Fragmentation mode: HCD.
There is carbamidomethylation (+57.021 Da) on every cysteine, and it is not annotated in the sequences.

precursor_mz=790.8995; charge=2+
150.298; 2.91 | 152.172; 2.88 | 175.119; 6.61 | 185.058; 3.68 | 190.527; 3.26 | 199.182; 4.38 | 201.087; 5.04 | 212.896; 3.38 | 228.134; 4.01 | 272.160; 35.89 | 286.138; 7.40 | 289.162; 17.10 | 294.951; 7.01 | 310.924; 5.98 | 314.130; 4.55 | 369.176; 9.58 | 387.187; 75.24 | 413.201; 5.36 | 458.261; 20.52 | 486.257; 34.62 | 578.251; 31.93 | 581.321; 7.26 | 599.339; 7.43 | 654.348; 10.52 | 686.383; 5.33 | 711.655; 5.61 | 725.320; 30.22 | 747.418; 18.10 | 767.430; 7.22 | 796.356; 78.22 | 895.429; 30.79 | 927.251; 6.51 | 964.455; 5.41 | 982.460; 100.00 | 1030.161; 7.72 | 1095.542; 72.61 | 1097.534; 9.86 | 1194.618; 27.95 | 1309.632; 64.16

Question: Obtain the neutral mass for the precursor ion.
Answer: The m/z less the proton mass (1.00728), all multiplied by 2, is 1579.784 Da.

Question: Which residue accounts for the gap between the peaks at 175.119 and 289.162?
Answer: Observed difference: 114.043. Matching residue: asparagine (N). Residue mass: 114.043.

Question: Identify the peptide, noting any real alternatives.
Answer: [Acetyl]-TKDVLSVAFSSDNR [98%]

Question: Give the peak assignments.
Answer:
m/z 175.119: y1
m/z 289.162: y2
m/z 578.251: y5
m/z 725.320: y6
m/z 796.356: y7
m/z 895.429: y8
m/z 982.460: y9
m/z 1095.542: y10
m/z 1194.618: y11
m/z 1309.632: y12
m/z 272.160: b2
m/z 387.187: b3
m/z 486.257: b4
m/z 599.339: b5
m/z 964.455: y9-H2O
m/z 369.176: b3-H2O
m/z 581.321: b5-H2O
m/z 767.430: b7-H2O
m/z 458.261: a4

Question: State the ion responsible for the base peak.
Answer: That peak, m/z 982.460, is y9: the last 9 residues (SVAFSSDNR), charge 1+.

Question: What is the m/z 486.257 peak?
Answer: m/z 486.257 is assigned as b4, that is, the first 4 residues (TKDV), charge 1+.

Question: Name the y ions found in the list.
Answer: y1, y2, y5, y6, y7, y8, y9, y10, y11 and y12.